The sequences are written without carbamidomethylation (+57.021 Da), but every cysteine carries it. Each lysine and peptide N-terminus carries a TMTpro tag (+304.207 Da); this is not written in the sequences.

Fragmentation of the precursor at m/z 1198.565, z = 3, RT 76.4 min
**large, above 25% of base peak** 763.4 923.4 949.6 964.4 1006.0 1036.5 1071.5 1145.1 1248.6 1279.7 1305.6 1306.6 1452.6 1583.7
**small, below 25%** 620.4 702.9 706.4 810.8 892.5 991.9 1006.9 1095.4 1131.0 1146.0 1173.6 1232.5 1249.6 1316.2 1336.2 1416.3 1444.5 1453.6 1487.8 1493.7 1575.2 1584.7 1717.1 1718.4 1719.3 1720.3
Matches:
* SLDQTDMHGDSEYNIMFGPDICGPGTK (99%)
Share of listed intensity explained: 85%; Bonds covered: 14 of 26; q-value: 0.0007; Protein: Calreticulin (CALR, P27797); Protein positions: 116-142; Organism: Homo sapiens; Specificity: one end was not made by the enzyme
Marked peaks:
* 1006.0 = b15²⁺
* 1071.5 = b16²⁺
* 1145.1 = b17²⁺
* 1305.6 = y10
* 949.6 = b14²⁺ or y23³⁺
* 1279.7 = b20²⁺
* 923.4 = y6
* 1452.6 = y11
* 964.4 = b6
* 1583.7 = y12
* 1248.6 = y9
* 1036.5 = y7
* 1306.6 = y10+i
* 763.4 = y5
* 1336.2 = b21²⁺
* 1416.3 = b22²⁺
* 892.5 = b13²⁺
* 1173.6 = b18²⁺
* 1584.7 = y12+i
* 1453.6 = y11+i
* 706.4 = y4
* 1095.4 = b7 or y17²⁺
* 620.4 = b3
* 1444.5 = b23²⁺
* 702.9 = b10²⁺
* 1487.8 = y24²⁺
* 1232.5 = b8
* 810.8 = b12²⁺
* 1249.6 = y9+i

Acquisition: The sample was obtained from Homo sapiens. Digestion was done with trypsin. Fragmentation was carried out by CID, with Orbitrap Eclipse as the instrument. Low-resolution MS/MS; allow 0.5 m/z on fragment masses.